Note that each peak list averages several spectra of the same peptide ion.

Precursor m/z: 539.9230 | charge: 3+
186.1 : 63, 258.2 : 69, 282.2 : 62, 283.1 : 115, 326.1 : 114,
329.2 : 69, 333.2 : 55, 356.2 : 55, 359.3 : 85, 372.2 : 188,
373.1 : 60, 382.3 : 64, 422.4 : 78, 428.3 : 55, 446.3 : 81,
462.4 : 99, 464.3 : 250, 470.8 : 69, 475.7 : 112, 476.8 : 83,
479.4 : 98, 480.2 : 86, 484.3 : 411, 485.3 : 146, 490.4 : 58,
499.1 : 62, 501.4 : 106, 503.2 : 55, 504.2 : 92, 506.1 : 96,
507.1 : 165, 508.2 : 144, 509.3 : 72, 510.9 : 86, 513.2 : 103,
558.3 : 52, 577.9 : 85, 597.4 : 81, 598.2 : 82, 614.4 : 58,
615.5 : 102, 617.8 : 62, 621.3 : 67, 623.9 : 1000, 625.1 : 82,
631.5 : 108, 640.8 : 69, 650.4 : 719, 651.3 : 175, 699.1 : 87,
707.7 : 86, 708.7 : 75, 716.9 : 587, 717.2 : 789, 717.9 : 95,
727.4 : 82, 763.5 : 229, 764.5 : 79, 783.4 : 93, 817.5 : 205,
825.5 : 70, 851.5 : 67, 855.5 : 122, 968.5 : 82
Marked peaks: 186.1: b2, 258.2: y2-18, 359.3: y3-18, 372.2: b3, 373.1: b3 iso1, 382.3: y6(2+), 428.3: b7(2+), 446.3: y7(2+) or y4-18, 464.3: y4, 484.3: b8(2+), 510.9: y8(2+), 577.9: b9(2+), 598.2: b5, 621.3: b10(2+), 623.9: y10(2+), 650.4: y5, 651.3: y5 iso1, 717.2: y11(2+), 727.4: b6, 763.5: y6, 764.5: y6 iso1, 855.5: b7, 968.5: b8
Candidate: GQWPEEQLWSTEK
ID confidence: 0.99
Chemical formula: C73H104N18O24 | Monoisotopic mass: 1616.7471 Da | Intensity explained: 54% | From protein: Starvation-sensing protein RspA (rspA, P38104)

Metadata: The biological source of the sample is Escherichia coli. The fragmentation method was CID. The fragment scans are low resolution (about ±0.5 m/z).